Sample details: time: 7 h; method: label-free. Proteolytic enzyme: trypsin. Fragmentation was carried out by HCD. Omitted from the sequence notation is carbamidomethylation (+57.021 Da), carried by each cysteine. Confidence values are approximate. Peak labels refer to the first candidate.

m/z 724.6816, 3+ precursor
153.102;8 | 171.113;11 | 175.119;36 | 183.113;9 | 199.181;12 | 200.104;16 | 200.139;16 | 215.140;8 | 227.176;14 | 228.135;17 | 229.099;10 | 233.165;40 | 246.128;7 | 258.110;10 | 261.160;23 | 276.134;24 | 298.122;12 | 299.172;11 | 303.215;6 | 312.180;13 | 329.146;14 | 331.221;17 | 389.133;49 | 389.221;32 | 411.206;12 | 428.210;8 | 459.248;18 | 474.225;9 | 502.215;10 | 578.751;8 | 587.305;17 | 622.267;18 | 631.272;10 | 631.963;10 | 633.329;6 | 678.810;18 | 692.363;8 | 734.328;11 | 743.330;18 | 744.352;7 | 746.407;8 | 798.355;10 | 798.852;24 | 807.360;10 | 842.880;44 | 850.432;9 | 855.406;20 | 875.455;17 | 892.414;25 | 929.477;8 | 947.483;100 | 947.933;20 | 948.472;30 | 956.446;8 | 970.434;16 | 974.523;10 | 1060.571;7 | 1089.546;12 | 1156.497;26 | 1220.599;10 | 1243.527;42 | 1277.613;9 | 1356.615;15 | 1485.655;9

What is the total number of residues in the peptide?
Its length is 18 residues.

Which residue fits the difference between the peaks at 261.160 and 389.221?
The gap amounts to 128.061; the matching residue is glutamine (Q) at residue mass 128.059.

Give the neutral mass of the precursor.
Mass (neutral) 2171.023 Da, computed as (m/z − 1.00728) × 3.

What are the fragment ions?
int VA at 171.113, y1 at 175.119, int AQ at 200.104, int QV-28 at 200.139, int QV at 228.135, a2 at 233.165, int QE at 258.110, b2 at 261.160, int FQ at 276.134, int QVA at 299.172, y2 at 312.180, int AQE at 329.146, int SGED at 389.133, b3 at 389.221, y6(2+) at 428.210, y3 at 459.248, y9(2+) at 578.751, y4 at 587.305, y10(2+) at 622.267, y11(2+) at 678.810, y12-18(2+) at 734.328, y12(2+) at 743.330, y13-18(2+) at 798.355, y13-17(2+) at 798.852, y13(2+) at 807.360, y14(2+) at 842.880, y6 at 855.406, y15(2+) at 892.414, y16-17(2+) at 947.933, y16(2+) at 956.446, y7 at 970.434, y9 at 1156.497, y10 at 1243.527, y11 at 1356.615, y12 at 1485.655

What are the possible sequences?
IFQVAQELSGEDMHQFHR (very strong, 99%)

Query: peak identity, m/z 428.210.
The ion at m/z 428.210 is y6(2+), corresponding to the last 6 residues (MHQFHR), charge 2+.